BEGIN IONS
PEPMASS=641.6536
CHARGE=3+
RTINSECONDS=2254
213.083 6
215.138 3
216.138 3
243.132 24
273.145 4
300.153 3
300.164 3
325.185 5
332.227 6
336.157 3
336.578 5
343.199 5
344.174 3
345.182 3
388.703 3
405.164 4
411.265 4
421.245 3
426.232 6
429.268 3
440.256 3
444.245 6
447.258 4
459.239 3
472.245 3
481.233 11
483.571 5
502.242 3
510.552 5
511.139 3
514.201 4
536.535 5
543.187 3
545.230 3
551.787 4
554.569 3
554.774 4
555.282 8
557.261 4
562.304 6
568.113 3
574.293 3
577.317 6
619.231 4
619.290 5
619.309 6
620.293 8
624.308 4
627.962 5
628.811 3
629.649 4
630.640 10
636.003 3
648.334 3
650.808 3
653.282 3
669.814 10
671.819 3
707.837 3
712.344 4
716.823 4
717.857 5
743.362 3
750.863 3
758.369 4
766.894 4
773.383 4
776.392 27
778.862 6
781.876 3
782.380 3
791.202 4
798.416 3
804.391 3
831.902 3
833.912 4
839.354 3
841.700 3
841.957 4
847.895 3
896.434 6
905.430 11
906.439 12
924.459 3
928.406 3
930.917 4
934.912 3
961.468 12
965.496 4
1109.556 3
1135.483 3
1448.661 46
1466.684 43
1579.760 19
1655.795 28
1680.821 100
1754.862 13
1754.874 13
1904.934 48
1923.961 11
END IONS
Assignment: LETIQTEFNASQNDGKK
Match probability: 99%
Also possible: none
Intensity explained: 48%
Bonds covered: 12 of 16
Protein match: Catalase-peroxidase (katG, A5FD11)
Species: Flavobacterium johnsoniae
Precursor neutral mass: 1921.939 Da
Peak assignments:
| m/z | ion |
|---|---|
| 332.227 | y3 |
| 447.258 | y4 |
| 345.182 | y6(2+) |
| 776.392 | y7 |
| 388.703 | y7(2+) |
| 961.468 | y9 |
| 481.233 | y9(2+) |
| 554.774 | y10(2+) |
| 619.290 | y11(2+) |
| 669.814 | y12(2+) |
| 1466.684 | y13 |
| 1579.760 | y14 |
| 1680.821 | y15 |
| 905.430 | y16(2+) |
| 243.132 | b2 |
| 758.369 | y7-H2O |
| 1448.661 | y13-H2O |
| 781.876 | y14-NH3(2+) |
| 831.902 | y15-H2O(2+) |
| 896.434 | y16-H2O(2+) |
| 215.138 | a2 |
| 325.185 | int(TIQ-H2O) |
| 343.199 | int(TIQ) |
| 444.245 | int(TIQT) |
| 782.380 | y14-NH3(2+) iso1 |

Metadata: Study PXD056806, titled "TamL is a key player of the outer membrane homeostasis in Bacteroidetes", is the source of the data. Source species: Flavobacterium johnsoniae. Recorded for this sample: medium: CYE medium. Digestion enzyme: trypsin. Acquisition was done on timsTOF Pro.